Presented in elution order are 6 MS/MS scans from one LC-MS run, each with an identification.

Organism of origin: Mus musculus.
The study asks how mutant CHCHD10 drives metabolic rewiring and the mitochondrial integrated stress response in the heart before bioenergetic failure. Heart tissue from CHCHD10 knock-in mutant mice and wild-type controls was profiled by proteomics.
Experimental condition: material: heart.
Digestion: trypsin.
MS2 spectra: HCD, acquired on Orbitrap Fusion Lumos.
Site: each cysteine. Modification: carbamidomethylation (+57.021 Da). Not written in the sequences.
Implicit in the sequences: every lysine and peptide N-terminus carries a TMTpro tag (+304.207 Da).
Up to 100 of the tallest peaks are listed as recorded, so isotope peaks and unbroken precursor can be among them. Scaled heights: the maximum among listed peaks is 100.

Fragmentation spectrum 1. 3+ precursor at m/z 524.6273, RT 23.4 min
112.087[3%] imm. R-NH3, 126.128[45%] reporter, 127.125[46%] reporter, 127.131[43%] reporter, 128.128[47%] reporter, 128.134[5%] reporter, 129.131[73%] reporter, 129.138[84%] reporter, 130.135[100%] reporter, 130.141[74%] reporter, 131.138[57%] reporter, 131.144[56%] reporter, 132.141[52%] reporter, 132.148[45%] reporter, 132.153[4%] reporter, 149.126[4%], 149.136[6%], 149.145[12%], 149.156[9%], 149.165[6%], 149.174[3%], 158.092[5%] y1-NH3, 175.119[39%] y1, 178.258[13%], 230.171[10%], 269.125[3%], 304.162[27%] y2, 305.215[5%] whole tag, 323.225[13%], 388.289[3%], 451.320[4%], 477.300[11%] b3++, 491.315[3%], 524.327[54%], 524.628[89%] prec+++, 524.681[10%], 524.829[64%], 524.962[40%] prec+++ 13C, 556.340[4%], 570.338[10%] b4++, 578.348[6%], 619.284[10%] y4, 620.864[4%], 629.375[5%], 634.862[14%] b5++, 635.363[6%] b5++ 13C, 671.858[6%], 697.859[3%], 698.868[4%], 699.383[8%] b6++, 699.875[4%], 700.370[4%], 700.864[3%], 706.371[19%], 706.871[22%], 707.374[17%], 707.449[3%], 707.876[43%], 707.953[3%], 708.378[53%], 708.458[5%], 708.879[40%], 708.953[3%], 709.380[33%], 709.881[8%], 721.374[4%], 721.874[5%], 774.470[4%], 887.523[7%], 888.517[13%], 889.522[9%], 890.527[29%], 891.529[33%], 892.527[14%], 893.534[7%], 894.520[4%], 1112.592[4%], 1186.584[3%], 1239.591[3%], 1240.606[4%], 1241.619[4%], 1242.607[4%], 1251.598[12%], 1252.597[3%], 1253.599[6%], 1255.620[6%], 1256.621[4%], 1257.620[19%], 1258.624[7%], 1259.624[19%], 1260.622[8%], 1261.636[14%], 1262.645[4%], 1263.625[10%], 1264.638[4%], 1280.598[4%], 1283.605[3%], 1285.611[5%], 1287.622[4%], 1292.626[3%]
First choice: SKEWEER - 0.95
Elemental formula: C57[13C]14H112N14[15N]4O21
Mass error: +0.0 ppm
Precursor neutral mass: 1570.860 Da

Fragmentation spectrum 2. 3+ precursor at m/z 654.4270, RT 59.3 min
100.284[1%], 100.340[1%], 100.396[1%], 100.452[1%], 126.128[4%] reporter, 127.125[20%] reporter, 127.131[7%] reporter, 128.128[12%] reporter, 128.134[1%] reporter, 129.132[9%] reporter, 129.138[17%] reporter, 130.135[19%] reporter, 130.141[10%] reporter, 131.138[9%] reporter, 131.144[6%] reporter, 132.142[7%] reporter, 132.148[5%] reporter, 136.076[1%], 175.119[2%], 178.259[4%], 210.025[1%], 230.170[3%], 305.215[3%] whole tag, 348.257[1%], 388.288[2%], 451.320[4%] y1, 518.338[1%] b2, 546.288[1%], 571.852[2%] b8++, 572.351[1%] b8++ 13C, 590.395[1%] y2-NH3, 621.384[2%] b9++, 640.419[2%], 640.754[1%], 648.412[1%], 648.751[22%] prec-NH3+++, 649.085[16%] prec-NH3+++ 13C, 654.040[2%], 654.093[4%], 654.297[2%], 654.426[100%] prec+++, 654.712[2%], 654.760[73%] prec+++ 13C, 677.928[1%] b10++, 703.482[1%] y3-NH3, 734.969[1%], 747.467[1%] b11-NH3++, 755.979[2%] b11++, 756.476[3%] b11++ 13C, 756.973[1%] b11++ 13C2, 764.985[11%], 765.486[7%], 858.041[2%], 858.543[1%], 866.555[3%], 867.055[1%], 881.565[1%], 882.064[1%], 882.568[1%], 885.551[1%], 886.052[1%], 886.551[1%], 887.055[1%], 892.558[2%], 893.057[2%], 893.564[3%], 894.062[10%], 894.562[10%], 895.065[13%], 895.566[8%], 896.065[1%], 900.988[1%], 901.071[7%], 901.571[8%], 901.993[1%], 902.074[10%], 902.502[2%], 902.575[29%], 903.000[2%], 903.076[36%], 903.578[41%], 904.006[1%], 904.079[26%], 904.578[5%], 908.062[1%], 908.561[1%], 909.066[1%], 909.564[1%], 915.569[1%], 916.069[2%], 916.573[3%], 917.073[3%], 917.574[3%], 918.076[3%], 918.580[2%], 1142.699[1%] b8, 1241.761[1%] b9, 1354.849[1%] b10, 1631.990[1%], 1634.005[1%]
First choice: GRLNVLANVIRK - 0.99
Elemental formula: C75[13C]14H159N23[15N]4O21
Mass error: +1.9 ppm
Precursor neutral mass: 1960.259 Da

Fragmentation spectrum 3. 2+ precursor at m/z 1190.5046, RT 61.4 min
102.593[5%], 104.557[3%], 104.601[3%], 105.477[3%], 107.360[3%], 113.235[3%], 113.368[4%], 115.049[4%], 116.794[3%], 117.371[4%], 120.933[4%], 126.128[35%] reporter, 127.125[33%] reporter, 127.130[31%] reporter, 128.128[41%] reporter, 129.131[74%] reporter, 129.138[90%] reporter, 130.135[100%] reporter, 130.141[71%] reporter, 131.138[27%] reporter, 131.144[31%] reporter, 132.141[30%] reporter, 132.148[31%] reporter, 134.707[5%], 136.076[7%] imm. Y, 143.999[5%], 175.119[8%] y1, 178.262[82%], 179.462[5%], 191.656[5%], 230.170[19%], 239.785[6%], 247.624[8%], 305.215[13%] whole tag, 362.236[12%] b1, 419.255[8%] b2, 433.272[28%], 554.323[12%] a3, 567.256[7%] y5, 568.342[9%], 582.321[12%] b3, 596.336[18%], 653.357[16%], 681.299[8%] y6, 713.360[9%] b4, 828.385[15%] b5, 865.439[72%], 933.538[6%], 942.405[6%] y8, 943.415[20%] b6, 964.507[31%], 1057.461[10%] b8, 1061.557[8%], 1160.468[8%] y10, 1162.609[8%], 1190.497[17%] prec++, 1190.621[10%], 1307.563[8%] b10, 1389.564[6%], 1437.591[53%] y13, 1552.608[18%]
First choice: GGYMDDGGYSMNFNMSSSR - 0.99
Elemental formula: C92[13C]7H147N25[15N]2O35S3
Mass error: +2.3 ppm
Precursor neutral mass: 2378.995 Da

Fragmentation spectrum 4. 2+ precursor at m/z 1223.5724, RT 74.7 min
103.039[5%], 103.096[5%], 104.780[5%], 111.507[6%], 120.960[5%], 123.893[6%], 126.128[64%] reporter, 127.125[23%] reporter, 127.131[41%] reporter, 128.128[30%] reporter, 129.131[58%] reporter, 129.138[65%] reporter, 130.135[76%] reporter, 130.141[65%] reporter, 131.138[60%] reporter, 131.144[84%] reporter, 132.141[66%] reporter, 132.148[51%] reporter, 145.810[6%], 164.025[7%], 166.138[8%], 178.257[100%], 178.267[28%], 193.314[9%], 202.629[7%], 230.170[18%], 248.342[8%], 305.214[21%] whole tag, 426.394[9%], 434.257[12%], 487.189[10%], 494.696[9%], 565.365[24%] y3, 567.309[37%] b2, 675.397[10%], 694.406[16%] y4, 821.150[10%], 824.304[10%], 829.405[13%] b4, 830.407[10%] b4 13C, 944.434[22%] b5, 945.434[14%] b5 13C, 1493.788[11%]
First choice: FDFDDGGAYCGGWEGGK - 0.90
Elemental formula: C97[13C]14H154N22[15N]4O34S
Mass error: +4.5 ppm
Precursor neutral mass: 2445.130 Da

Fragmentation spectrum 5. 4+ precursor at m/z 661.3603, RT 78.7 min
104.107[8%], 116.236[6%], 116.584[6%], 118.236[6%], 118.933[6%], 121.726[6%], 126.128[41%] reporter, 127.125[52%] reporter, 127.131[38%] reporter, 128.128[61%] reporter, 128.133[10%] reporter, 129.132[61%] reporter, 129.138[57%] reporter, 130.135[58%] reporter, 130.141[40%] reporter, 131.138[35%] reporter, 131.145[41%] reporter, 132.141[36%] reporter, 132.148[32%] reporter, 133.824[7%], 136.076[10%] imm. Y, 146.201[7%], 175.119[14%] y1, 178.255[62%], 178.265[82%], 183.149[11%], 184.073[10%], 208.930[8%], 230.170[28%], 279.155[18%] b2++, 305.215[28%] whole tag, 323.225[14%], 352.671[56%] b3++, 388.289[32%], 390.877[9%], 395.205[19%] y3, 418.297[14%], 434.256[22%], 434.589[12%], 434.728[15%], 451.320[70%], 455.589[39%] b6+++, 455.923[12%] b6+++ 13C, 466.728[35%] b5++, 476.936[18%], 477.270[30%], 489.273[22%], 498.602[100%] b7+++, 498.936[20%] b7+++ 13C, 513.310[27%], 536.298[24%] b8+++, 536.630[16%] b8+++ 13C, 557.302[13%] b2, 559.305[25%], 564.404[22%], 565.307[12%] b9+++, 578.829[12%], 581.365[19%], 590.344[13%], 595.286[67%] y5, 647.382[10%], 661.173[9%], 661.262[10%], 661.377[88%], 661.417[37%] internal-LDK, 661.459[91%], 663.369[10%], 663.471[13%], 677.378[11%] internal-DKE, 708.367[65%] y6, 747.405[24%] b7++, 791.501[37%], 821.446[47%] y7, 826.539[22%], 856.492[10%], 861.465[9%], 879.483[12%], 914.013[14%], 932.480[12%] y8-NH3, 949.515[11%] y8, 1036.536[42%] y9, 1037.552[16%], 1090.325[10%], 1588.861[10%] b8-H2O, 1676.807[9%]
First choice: HDM[Oxidation]LDKEISQLIAEGYR - 0.99
Elemental formula: C103[13C]14H190N26[15N]4O36S
Mass error: +3.4 ppm
Precursor neutral mass: 2641.412 Da

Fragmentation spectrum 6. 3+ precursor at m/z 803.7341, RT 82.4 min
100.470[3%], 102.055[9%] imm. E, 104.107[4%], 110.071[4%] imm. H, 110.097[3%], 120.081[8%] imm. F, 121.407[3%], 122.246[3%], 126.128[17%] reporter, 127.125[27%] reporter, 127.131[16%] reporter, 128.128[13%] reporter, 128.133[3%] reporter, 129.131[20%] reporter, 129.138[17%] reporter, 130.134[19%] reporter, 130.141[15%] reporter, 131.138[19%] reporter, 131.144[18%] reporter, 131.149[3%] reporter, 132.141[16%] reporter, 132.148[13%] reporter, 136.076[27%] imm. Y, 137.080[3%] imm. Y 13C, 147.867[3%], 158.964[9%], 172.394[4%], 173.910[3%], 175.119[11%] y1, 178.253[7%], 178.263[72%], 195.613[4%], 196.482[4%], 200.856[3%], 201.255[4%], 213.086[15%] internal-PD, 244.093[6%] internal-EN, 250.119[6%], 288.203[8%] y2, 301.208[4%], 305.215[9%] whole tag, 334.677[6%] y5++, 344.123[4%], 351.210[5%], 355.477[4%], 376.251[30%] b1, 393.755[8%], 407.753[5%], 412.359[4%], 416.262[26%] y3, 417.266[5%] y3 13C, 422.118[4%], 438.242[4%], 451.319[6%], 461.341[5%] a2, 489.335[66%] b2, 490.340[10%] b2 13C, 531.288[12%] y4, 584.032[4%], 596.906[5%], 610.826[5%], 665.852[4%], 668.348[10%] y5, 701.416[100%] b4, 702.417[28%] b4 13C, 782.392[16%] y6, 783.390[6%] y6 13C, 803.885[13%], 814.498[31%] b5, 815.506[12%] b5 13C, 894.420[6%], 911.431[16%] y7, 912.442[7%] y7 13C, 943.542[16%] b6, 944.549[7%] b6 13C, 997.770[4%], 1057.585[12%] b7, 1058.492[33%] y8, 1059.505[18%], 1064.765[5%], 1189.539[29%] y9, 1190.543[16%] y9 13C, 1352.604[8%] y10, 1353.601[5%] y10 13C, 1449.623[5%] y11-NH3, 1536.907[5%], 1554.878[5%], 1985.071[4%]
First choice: ALPDIENYMFENHDQLR - 0.99
Elemental formula: C100[13C]7H162N26[15N]2O33S
Mass error: +2.0 ppm
Precursor neutral mass: 2408.180 Da